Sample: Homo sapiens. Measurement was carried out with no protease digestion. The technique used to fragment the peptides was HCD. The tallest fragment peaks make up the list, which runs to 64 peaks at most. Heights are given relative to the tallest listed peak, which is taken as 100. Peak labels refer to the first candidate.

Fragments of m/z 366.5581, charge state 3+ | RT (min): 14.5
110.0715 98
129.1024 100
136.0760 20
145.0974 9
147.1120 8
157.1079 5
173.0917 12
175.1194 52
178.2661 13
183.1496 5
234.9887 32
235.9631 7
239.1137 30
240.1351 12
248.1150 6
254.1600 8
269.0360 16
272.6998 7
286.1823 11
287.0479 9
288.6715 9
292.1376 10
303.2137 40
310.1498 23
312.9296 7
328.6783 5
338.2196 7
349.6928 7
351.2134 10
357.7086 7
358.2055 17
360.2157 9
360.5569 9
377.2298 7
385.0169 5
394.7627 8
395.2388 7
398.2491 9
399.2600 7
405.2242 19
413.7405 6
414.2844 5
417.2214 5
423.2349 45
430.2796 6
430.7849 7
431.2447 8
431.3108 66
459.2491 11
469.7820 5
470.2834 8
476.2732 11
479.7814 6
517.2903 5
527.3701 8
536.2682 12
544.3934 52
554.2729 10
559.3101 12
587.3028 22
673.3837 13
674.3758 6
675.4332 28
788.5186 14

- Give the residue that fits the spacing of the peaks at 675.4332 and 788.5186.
  Subtraction gives 113.0854, which matches the residue mass of leucine or isoleucine (L/I) (113.0841).

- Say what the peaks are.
  y1 at 175.1194 | y2 at 303.2137 | y3 at 431.3108 | y4 at 544.3934 | y4^2 at 272.6998 | y5 at 675.4332 | y5^2 at 338.2196 | y6 at 788.5186 | y6^2 at 394.7627 | y7^2 at 430.2796 | b2 at 239.1137 | b3 at 310.1498 | b4 at 423.2349 | b5 at 554.2729 | y1-H2O at 157.1079 | y3-NH3 at 414.2844 | y4-NH3 at 527.3701 | b3-H2O at 292.1376 | b4-H2O at 405.2242 | b5-H2O at 536.2682 | a4 at 395.2388 | parent-H2O^3 at 360.5569 | TA-CO internal at 145.0974 | TA internal at 173.0917 | H immonium at 110.0715

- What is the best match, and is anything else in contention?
  HTALMLKKR
Assignment confidence: 0.99

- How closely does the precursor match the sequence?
  m/z calculated: 366.5586. Resulting error: -1.3 ppm.

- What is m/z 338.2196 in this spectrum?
  The m/z 338.2196 peak is y5^2, meaning the last 5 residues (MLKKR), charge 2+.

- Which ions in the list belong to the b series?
  b2, b3, b4 and b5.